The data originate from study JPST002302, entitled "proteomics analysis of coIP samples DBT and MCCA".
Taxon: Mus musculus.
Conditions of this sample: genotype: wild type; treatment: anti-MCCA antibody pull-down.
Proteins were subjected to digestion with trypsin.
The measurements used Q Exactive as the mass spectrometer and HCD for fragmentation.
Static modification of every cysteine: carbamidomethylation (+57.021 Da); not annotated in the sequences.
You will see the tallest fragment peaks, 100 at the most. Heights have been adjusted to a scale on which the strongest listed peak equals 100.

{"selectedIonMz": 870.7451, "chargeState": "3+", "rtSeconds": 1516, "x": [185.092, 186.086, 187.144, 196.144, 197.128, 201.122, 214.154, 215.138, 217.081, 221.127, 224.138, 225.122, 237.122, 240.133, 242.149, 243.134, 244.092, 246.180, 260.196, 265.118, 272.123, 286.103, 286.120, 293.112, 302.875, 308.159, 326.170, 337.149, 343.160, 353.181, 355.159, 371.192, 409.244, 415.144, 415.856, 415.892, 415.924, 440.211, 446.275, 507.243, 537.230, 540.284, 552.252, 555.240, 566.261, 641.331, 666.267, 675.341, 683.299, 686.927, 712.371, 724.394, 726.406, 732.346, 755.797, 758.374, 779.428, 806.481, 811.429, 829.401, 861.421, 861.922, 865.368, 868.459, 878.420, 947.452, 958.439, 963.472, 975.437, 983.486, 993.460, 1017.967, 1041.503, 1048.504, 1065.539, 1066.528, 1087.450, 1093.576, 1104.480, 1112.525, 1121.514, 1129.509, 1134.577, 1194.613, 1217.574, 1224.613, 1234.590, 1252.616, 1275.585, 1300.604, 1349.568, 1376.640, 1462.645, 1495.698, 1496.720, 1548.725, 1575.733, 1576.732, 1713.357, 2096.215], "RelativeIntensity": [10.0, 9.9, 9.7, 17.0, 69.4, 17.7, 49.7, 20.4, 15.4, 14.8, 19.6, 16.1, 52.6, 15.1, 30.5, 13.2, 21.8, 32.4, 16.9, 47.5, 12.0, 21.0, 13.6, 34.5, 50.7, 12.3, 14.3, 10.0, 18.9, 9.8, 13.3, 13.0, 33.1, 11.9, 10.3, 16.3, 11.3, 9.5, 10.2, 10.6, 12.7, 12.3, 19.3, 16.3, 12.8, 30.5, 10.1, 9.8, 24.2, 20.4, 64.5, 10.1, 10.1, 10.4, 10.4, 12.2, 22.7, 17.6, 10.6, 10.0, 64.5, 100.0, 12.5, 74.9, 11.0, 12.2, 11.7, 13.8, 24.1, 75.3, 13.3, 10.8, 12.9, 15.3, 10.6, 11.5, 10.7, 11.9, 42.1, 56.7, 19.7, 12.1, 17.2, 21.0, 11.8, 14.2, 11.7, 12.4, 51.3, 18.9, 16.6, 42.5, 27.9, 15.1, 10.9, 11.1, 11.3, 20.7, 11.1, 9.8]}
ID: QLENSEKYEITYEDGVATMYVK
How sure: 0.99
PTMs: none
Error: -2.8 ppm
Cleavages seen: 15 of 21
Protein: Titin (Ttn, A2ASS6)
Position in protein: 33397-33418
Organism: Mus musculus
Observed mass: 2609.213 Da
Ion assignments:
a2 214.154
b2-18 224.138
b2-17 225.122
b2 242.149
y2 246.180
int. DGV 272.123
int. DGVA 343.160
b3-18 353.181
b3 371.192
y3 409.244
int. YEIT 507.243
y4 540.284
b9-18^2 552.252
b5-17 555.240
y5 641.331
b6-18 683.299
y6 712.371
y7 811.429
b7 829.401
y8 868.459
b8-17 975.437
y9 983.486
b9-17 1104.480
y10 1112.525
b9 1121.514
b10-17 1217.574
b10 1234.590
y11 1275.585
y12 1376.640